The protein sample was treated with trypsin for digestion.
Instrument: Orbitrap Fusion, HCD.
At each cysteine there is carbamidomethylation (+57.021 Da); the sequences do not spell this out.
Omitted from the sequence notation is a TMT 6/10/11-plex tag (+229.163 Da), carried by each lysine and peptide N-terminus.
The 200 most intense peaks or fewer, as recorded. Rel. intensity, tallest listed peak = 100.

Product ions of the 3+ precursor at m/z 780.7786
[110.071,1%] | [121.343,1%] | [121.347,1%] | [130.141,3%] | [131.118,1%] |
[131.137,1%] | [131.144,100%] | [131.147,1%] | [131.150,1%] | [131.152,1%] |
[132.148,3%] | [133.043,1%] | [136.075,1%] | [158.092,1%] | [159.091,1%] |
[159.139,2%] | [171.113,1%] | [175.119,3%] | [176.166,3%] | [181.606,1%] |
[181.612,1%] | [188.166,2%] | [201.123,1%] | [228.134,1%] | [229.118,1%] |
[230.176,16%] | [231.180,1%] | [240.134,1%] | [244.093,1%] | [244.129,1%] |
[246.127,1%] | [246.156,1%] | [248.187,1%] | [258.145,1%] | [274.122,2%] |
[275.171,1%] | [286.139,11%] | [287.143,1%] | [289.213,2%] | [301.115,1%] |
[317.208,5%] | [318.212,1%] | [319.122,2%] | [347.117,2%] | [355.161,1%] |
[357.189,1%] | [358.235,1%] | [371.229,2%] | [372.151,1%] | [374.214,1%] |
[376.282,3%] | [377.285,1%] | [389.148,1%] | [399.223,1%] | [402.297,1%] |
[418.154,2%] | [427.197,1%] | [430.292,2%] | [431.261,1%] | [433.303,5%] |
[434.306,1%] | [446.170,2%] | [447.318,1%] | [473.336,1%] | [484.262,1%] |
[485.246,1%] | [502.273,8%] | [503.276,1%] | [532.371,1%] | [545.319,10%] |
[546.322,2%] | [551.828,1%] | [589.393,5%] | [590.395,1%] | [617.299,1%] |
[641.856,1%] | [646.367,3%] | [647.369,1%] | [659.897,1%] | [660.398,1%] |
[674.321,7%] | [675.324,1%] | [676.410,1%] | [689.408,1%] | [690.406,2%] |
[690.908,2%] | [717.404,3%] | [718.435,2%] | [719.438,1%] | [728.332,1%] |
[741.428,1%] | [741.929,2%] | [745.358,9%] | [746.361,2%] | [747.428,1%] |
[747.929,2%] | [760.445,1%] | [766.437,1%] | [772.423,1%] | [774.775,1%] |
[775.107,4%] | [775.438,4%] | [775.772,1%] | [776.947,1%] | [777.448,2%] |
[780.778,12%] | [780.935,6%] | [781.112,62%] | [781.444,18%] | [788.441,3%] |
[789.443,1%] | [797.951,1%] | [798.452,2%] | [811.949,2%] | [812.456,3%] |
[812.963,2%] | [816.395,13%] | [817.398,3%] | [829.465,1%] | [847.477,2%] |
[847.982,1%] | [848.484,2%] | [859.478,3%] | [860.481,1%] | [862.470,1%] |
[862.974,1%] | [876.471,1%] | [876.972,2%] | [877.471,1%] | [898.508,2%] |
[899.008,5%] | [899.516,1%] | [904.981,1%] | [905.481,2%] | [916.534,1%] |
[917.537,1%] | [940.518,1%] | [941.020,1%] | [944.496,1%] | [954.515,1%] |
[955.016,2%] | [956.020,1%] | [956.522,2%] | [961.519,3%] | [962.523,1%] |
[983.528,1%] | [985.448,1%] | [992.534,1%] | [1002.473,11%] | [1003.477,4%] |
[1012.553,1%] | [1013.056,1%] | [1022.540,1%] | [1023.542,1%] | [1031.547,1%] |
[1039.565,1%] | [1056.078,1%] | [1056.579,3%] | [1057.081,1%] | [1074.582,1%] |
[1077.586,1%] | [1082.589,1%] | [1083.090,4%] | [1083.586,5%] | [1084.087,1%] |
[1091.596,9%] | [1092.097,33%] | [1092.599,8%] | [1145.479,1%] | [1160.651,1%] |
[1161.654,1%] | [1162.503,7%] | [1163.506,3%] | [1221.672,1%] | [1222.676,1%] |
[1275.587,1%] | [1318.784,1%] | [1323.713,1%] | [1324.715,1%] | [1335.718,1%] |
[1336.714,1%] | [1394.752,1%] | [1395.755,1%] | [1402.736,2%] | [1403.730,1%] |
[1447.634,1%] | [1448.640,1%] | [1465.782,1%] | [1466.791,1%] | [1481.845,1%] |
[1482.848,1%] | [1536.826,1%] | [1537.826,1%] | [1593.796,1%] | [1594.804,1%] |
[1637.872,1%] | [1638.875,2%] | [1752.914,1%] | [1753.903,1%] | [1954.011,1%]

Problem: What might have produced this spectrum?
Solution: SIDTAAAYKNEEGVGK
Probability: 99%

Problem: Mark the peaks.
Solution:
- 376.282: y1 +K
- 433.303: y2 +G
- 532.371: y3 +V
- 589.393: y4 +G
- 718.435: y5 +E
- 847.477: y6 +E
- 961.519: y7 +N
- 1318.784: y8 +K
- 659.897: y8++
- 1481.845: y9 +Y
- 741.428: y9++
- 776.947: y10++ +A
- 898.508: y13++ +TAA
- 317.208: b1 +S
- 430.292: b2 +I
- 545.319: b3 +D
- 646.367: b4 +T
- 717.404: b5 +A
- 788.441: b6 +A
- 859.478: b7 +A
- 1022.540: b8 +Y
- 690.406: b9++ +K
- 747.428: b10++ +N
- 811.949: b11++ +E
- 876.471: b12++ +E
- 904.981: b13++ +G
- 954.515: b14++ +V
- 829.465: y6-H2O
- 944.496: y7-NH3
- 289.213: a1
- 402.297: a2
- 689.408: a5
- 760.445: a6
- 774.775: precursor-H2O+++
- 775.107: precursor-NH3+++
- 780.778: precursor+++
- 244.129: internal-TAA
- 286.139: internal-EGV
- 136.075: imm(Y)
- 130.141: reporter ion
- 131.137: reporter ion
- 131.144: reporter ion
- 131.147: reporter ion
- 131.150: reporter ion
- 131.152: reporter ion
- 287.143: internal-EGV isotope
- 318.212: b1 isotope
- 377.285: y1 isotope
- 434.306: y2 isotope
- 546.322: b3 isotope
- 590.395: y4 isotope
- 647.369: b4 isotope
- 660.398: y8++ isotope
- 690.908: b9++ isotope
- 719.438: y5 isotope
- 741.929: y9++ isotope
- 747.929: b10++ isotope
- 775.438: precursor-NH3+++ isotope
- 775.772: precursor-NH3+++ 2nd isotope
- 777.448: y10++ isotope
- 789.443: b6 isotope
- 812.456: b11++ isotope
- 812.963: b11++ 2nd isotope
- 860.481: b7 isotope
- 899.008: y13++ isotope
- 899.516: y13++ 2nd isotope
- 905.481: b13++ isotope
- 962.523: y7 isotope
- 1023.542: b8 isotope
- 1482.848: y9 isotope

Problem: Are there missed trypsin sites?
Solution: No cut occurred after K9, so the count is 1.

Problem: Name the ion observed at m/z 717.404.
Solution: Identity of m/z 717.404: b5 - the first 5 residues (SIDTA), charge 1+.

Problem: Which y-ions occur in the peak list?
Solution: y1, y2, y3, y4, y5, y6, y7, y8, y9, y10 and y13.